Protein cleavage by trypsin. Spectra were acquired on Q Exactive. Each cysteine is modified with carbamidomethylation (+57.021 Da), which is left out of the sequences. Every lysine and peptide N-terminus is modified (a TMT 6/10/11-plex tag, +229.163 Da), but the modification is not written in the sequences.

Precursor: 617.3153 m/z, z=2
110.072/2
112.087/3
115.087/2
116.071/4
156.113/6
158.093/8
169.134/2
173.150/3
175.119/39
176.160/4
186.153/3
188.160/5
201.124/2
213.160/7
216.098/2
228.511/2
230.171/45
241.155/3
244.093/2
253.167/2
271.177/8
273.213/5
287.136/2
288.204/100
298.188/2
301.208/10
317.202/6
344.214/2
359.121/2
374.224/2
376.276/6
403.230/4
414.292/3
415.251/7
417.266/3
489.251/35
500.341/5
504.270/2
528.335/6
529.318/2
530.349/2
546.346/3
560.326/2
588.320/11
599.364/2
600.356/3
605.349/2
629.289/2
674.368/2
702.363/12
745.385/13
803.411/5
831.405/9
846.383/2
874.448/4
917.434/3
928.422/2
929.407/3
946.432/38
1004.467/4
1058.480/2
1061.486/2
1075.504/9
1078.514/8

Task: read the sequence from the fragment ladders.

A precursor at m/z 617.3153 with charge 2+ means a neutral mass of 1232.616 Da.

y fragments, read from the C-terminus, starting with one water and one proton (19.018):
y1 175.119: +156.101 = R
y2 288.204: +113.085 = L/I
y3 403.230: +115.026 = D
y? 745.385: +342.155 = a gap that this step does not resolve
y? 917.434: +172.049 = possibly D + G
Final y -> MH+: 316.19 = S with the terminal +229.16

With a proton (1.007) as the starting point, the b ladder from the N-terminus reads:
b1 317.202: +316.195 = S with the terminal +229.16
b2 374.224: +57.022 = G
b3 489.251: +115.027 = D
b4 588.320: +99.069 = V
b5 702.363: +114.043 = N
b6 831.405: +129.042 = E
b7 946.432: +115.027 = D
Delta (MH+ - H2O - last b): 269.18 = possibly L/I + R

Matched peptide: SGDVNEDIR. Calculated mass: 1232.620 Da. Note that the steps do not separate L from I.

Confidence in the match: 0.99
Annotation:
* 112.09 = immonium R-17
* 158.09 = y1-17
* 175.12 = y1
* 216.10 = NE-28 internal
* 230.17 = cleaved tag
* 244.09 = NE internal
* 271.18 = y2-17
* 288.20 = y2
* 317.20 = b1
* 359.12 = NED internal
* 374.22 = b2
* 403.23 = y3
* 489.25 = b3
* 560.33 = a4
* 588.32 = b4
* 629.29 = y5-17
* 674.37 = a5
* 702.36 = b5
* 745.39 = y6
* 803.41 = a6
* 831.41 = b6
* 917.43 = y8
* 928.42 = b7-18
* 929.41 = b7-17
* 946.43 = b7